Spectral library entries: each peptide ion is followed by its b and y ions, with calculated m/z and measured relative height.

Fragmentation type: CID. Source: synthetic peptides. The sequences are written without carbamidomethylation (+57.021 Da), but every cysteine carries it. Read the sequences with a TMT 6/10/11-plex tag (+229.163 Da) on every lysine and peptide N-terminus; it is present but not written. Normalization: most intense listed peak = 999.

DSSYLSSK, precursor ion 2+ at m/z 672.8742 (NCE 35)
332.216 / 9 [y4²⁺],
345.197 / 551 [b1],
376.276 / 299 [y1],
413.747 / 19 [y5²⁺],
432.229 / 224 [b2],
457.263 / 19 [y6²⁺],
463.308 / 439 [y2],
519.261 / 364 [b3],
550.340 / 934 [y3],
663.424 / 999 [y4],
682.325 / 514 [b4],
795.409 / 654 [b5],
826.487 / 411 [y5],
882.441 / 290 [b6],
913.519 / 327 [y6],
969.473 / 121 [b7],
1000.551 / 821 [y7]

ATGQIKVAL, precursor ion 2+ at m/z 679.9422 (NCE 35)
301.207 / 90 [b1],
302.207 / 10 [y3],
402.255 / 60 [b2],
459.276 / 30 [b3],
529.342 / 719 [b6²⁺],
578.876 / 999 [b7²⁺],
587.335 / 130 [b4],
614.395 / 679 [b8²⁺],
659.465 / 130 [y4],
700.419 / 90 [b5],
772.549 / 70 [y5],
900.608 / 50 [y6],
957.629 / 120 [y7],
1057.677 / 10 [b6],
1058.677 / 180 [y8]

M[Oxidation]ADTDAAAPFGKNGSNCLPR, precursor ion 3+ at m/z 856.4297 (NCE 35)
563.270 / 125 [b3],
779.344 / 375 [b5],
788.417 / 500 [y12²⁺],
823.935 / 375 [y13²⁺],
825.932 / 250 [b12²⁺],
894.972 / 999 [y15²⁺],
1003.010 / 749 [y17²⁺],
1096.042 / 125 [y19²⁺],
1148.559 / 125 [b18²⁺]

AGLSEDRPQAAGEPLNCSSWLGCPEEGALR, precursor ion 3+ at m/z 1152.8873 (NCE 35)
416.262 / 79 [y4],
471.313 / 53 [b3],
479.761 / 105 [b7²⁺],
528.288 / 26 [b8²⁺],
545.304 / 79 [y5],
558.345 / 53 [b4],
592.317 / 53 [b9²⁺],
663.354 / 53 [b11²⁺],
687.387 / 105 [b5],
691.865 / 79 [b12²⁺],
731.343 / 79 [y13²⁺],
756.386 / 342 [b13²⁺],
771.400 / 184 [y7],
802.414 / 421 [b6],
804.913 / 53 [b14²⁺],
811.359 / 79 [y14²⁺],
861.455 / 79 [b15²⁺],
868.380 / 53 [y15²⁺],
918.476 / 105 [b16²⁺],
924.922 / 53 [y16²⁺],
931.430 / 237 [y8],
958.516 / 79 [b7],
973.448 / 184 [y17²⁺],
988.452 / 289 [y9],
998.491 / 131 [b17²⁺],
1037.970 / 79 [y18²⁺],
1042.007 / 158 [b18²⁺],
1055.568 / 79 [b8],
1066.480 / 131 [y19²⁺],
1085.523 / 105 [b19²⁺],
1101.536 / 237 [y10],
1178.563 / 184 [b20²⁺],
1183.627 / 131 [b9],
1201.547 / 105 [y22²⁺],
1235.105 / 184 [b21²⁺],
1250.073 / 53 [y23²⁺],
1254.664 / 53 [b10],
1263.616 / 105 [b22²⁺],
1287.615 / 158 [y11],
1325.701 / 79 [b11],
1328.124 / 999 [y24²⁺],
1343.631 / 342 [b23²⁺],
1374.647 / 105 [y12],
1382.723 / 26 [b12],
1385.637 / 237 [y25²⁺],
1392.158 / 53 [b24²⁺],
1456.679 / 131 [b25²⁺],
1461.679 / 53 [y13],
1493.675 / 210 [y27²⁺],
1511.765 / 210 [b13],
1521.200 / 184 [b26²⁺],
1549.711 / 26 [b27²⁺],
1550.217 / 79 [y28²⁺],
1578.727 / 184 [y29²⁺],
1608.818 / 53 [b14],
1621.710 / 131 [y14],
1641.771 / 158 [b29²⁺],
1721.902 / 53 [b15],
1735.753 / 79 [y15],
1835.945 / 53 [b16],
1945.890 / 105 [y17]

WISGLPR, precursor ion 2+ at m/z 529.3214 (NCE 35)
175.119 / 90 [y1],
272.172 / 110 [y2],
385.256 / 20 [y3],
416.250 / 450 [b1],
442.277 / 80 [y4],
616.366 / 70 [b3],
642.393 / 579 [y6],
673.387 / 310 [b4],
786.471 / 999 [b5],
883.524 / 80 [b6]

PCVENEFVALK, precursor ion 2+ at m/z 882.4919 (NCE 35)
376.276 / 646 [y1],
468.292 / 12 [y6²⁺],
487.254 / 183 [b2],
489.360 / 463 [y2],
525.313 / 12 [y7²⁺],
560.397 / 37 [y3],
586.322 / 122 [b3],
589.835 / 24 [y8²⁺],
639.369 / 37 [y9²⁺],
659.465 / 171 [y4],
715.365 / 61 [b4],
719.384 / 122 [y10²⁺],
806.534 / 49 [y5],
829.408 / 999 [b5],
935.576 / 463 [y6],
958.450 / 37 [b6],
1049.619 / 353 [y7],
1105.519 / 183 [b7],
1178.662 / 24 [y8],
1275.624 / 171 [b9],
1277.730 / 402 [y9],
1388.708 / 219 [b10],
1437.761 / 49 [y10]

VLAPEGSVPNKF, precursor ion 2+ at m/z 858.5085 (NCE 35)
329.239 / 260 [b1],
442.323 / 450 [b2],
513.360 / 669 [b3],
523.344 / 40 [y2],
602.332 / 30 [y9²⁺],
637.387 / 20 [y3],
734.440 / 879 [y4],
739.455 / 140 [b5],
775.969 / 250 [b11²⁺],
796.477 / 40 [b6],
833.508 / 70 [y5],
883.509 / 130 [b7],
920.540 / 40 [y6],
977.562 / 200 [y7],
982.577 / 210 [b8],
1106.604 / 30 [y8],
1193.673 / 10 [b10],
1203.657 / 999 [y9],
1274.694 / 230 [y10],
1387.778 / 180 [y11]

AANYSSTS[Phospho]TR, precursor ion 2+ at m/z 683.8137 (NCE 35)
276.167 / 999 [y2],
301.207 / 120 [b1],
359.642 / 150 [y6²⁺],
372.244 / 120 [b2],
441.174 / 70 [y7²⁺],
443.165 / 60 [y3],
486.287 / 250 [b3],
498.195 / 140 [y8²⁺],
533.714 / 60 [y9²⁺],
544.213 / 120 [y4],
631.245 / 270 [y5],
649.351 / 340 [b4],
718.277 / 150 [y6],
736.383 / 260 [b5],
823.415 / 250 [b6],
881.340 / 80 [y7],
924.462 / 120 [b7],
995.383 / 130 [y8],
1066.420 / 80 [y9],
1091.461 / 50 [b8],
1192.508 / 190 [b9]

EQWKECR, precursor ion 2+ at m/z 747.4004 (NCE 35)
335.150 / 260 [y2],
359.213 / 90 [b1],
464.192 / 60 [y3],
487.271 / 999 [b2],
504.268 / 100 [y5²⁺],
515.808 / 50 [b4²⁺],
568.298 / 200 [y6²⁺],
580.329 / 100 [b5²⁺],
660.345 / 220 [b6²⁺],
673.351 / 80 [b3],
821.450 / 50 [y4],
1007.529 / 100 [y5],
1030.609 / 70 [b4],
1135.588 / 90 [y6],
1159.651 / 340 [b5],
1319.682 / 100 [b6]

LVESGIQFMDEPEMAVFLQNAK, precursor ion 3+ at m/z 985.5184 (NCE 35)
343.254 / 44 [b1],
376.276 / 555 [y1],
401.753 / 22 [y5²⁺],
442.323 / 89 [b2],
447.313 / 422 [y2],
475.287 / 44 [y6²⁺],
524.821 / 44 [y7²⁺],
560.340 / 67 [y8²⁺],
561.356 / 644 [y3],
571.365 / 89 [b3],
625.860 / 44 [y9²⁺],
658.397 / 89 [b4],
689.414 / 843 [y4],
690.381 / 155 [y10²⁺],
715.419 / 178 [b5],
738.908 / 422 [y11²⁺],
802.498 / 600 [y5],
803.429 / 200 [y12²⁺],
828.503 / 266 [b6],
860.943 / 67 [y13²⁺],
926.463 / 133 [y14²⁺],
949.567 / 932 [y6],
956.561 / 444 [b7],
1048.635 / 244 [y7],
1064.026 / 67 [y16²⁺],
1103.630 / 200 [b8],
1119.672 / 178 [y8],
1120.568 / 67 [y17²⁺],
1149.079 / 22 [y18²⁺],
1192.595 / 22 [y19²⁺],
1234.670 / 200 [b9],
1250.713 / 22 [y9],
1257.116 / 67 [y20²⁺],
1306.651 / 44 [y21²⁺],
1349.697 / 178 [b10],
1379.755 / 22 [y10],
1476.808 / 111 [y11],
1478.740 / 999 [b11],
1704.835 / 44 [b13],
1720.878 / 44 [y13],
1835.876 / 67 [b14],
1906.913 / 67 [b15]